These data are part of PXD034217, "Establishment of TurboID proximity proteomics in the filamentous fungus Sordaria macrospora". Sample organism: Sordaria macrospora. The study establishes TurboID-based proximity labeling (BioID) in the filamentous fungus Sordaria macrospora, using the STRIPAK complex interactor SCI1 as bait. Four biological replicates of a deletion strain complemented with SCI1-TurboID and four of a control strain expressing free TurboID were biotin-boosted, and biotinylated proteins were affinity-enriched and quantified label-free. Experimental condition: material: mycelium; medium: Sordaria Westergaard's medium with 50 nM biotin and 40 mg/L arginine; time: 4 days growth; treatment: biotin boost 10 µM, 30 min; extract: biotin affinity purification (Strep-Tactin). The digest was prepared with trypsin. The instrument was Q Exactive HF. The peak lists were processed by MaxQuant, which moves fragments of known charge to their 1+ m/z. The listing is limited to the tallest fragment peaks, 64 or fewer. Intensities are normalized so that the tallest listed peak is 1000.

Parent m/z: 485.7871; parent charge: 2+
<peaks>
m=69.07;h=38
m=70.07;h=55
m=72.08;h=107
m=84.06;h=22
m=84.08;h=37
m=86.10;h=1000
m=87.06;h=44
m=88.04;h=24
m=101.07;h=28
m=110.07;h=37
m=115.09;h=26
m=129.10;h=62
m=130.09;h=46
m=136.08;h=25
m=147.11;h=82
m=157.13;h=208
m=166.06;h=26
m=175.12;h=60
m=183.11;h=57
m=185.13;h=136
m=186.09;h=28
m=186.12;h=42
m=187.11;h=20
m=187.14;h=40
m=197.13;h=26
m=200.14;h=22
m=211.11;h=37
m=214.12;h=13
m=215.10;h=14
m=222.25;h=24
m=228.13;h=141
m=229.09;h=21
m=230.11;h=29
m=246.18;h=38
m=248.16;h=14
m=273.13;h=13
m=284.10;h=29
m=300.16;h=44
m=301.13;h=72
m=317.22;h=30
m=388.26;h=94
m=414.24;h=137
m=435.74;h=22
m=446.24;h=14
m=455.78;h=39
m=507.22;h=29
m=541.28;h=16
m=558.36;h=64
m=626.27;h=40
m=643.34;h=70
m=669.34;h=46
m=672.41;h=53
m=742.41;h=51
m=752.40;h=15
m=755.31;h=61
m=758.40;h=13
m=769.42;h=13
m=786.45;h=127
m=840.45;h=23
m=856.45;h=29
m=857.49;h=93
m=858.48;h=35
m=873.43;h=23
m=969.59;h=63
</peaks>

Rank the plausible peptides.
- IANNGIAAVK: 99%

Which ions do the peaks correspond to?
[(86.10, "immonium L/I"), (157.13, "a2"), (185.13, "b2"), (786.45, "y8"), (72.08, "immonium V"), (388.26, "y4"), (857.49, "y9"), (147.11, "y1"), (558.36, "y6"), (129.10, "y1-H2O"), (672.41, "y7"), (130.09, "y1-NH3"), (87.06, "immonium N"), (246.18, "y2"), (84.08, "immonium K-NH3"), (317.22, "y3"), (186.09, "AN internal"), (840.45, "y9-NH3"), (229.09, "NN internal"), (769.42, "y8-NH3")]

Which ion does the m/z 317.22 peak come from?
The peak at m/z 317.22 is y3: the last 3 residues (AVK), charge 1+.

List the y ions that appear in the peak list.
y1, y2, y3, y4, y6, y7, y8 and y9.